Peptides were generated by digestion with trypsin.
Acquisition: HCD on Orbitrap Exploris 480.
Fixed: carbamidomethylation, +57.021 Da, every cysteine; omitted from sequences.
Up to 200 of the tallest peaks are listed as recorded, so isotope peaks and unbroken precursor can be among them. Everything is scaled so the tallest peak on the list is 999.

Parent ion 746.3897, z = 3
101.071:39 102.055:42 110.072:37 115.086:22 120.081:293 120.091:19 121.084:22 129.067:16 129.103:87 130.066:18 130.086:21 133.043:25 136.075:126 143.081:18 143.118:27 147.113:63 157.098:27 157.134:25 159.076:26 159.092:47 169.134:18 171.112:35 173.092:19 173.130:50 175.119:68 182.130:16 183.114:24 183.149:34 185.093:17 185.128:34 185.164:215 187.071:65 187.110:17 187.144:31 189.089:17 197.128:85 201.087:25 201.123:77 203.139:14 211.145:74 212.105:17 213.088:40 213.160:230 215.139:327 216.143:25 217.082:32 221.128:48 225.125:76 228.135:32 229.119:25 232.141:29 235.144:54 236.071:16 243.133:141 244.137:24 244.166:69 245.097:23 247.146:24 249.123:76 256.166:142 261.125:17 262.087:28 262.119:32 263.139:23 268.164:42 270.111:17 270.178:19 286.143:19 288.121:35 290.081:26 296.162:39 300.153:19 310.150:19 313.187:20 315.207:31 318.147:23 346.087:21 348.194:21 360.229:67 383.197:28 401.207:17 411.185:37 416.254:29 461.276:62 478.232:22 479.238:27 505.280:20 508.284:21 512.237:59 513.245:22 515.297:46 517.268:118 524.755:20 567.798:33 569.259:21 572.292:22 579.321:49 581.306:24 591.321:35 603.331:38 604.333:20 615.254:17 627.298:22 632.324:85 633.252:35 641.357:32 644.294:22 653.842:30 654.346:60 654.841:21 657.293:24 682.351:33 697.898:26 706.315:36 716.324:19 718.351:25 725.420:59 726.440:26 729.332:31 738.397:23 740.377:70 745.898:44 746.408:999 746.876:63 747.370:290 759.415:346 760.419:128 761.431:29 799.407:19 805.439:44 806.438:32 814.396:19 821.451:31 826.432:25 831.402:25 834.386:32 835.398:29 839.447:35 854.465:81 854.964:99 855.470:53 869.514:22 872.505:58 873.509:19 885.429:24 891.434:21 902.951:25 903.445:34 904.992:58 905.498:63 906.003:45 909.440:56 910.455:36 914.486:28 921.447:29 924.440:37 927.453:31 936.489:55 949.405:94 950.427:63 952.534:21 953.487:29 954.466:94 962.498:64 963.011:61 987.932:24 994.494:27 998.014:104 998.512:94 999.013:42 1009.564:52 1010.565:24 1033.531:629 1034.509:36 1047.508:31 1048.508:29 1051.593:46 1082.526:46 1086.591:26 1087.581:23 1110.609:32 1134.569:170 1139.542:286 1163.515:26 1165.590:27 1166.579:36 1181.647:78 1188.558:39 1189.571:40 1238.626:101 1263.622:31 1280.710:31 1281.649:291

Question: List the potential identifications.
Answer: ELADTGEQLVATHLPFPSVGR [0.99]

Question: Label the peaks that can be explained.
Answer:
| m/z | ion |
|---|---|
| 175.12 | y1 |
| 232.14 | y2 |
| 515.30 | y5 |
| 759.42 | y7 |
| 872.51 | y8 |
| 1009.56 | y9 |
| 505.28 | y9++ |
| 1110.61 | y10 |
| 1181.65 | y11 |
| 591.32 | y11++ |
| 1280.71 | y12 |
| 854.47 | y16++ |
| 904.99 | y17++ |
| 962.50 | y18++ |
| 998.01 | y19++ |
| 243.13 | b2 |
| 716.32 | b7 |
| 910.46 | b17++ |
| 953.49 | y18-H2O++ |
| 225.13 | b2-H2O |
| 296.16 | b3-H2O |
| 411.19 | b4-H2O |
| 512.24 | b5-H2O |
| 569.26 | b6-H2O |
| 994.49 | b19-H2O++ |
| 102.06 | a1 |
| 215.14 | a2 |
| 740.38 | parent-H2O+++ |
| 270.11 | internal-ADT-H2O |
| 288.12 | internal-ADT |
| 300.15 | internal-LAD |
| 310.15 | internal-ATH |
| 401.21 | internal-LADT |
| 101.07 | imm Q |
| 110.07 | imm H |
| 120.08 | imm F |
| 121.08 | imm F iso1 |
| 216.14 | a2 iso1 |
| 244.14 | b2 iso1 |
| 760.42 | y7 iso1 |
| 854.96 | y16++ iso1 |
| 855.47 | y16++ iso2 |
| 873.51 | y8 iso1 |
| 905.50 | y17++ iso1 |
| 906.00 | y17++ iso2 |
| 998.51 | y19++ iso1 |
| 999.01 | y19++ iso2 |
| 1010.57 | y9 iso1 |

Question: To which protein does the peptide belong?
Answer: Beta-lactamase/hydrolase (RL2294, Q1MGY1, Rhizobium johnstonii), residues 274 to 294 (not unique: other genes encoding it, 5).

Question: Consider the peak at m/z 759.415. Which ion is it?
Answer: m/z 759.415 is due to y7, that is, the last 7 residues (PFPSVGR), charge 1+.

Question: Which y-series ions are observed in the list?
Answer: y1, y2, y5, y7, y8, y9, y10, y11, y12, y16, y17, y18 and y19.

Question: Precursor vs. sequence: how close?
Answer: Using the theoretical m/z of 746.3902, one obtains an error of -0.7 ppm.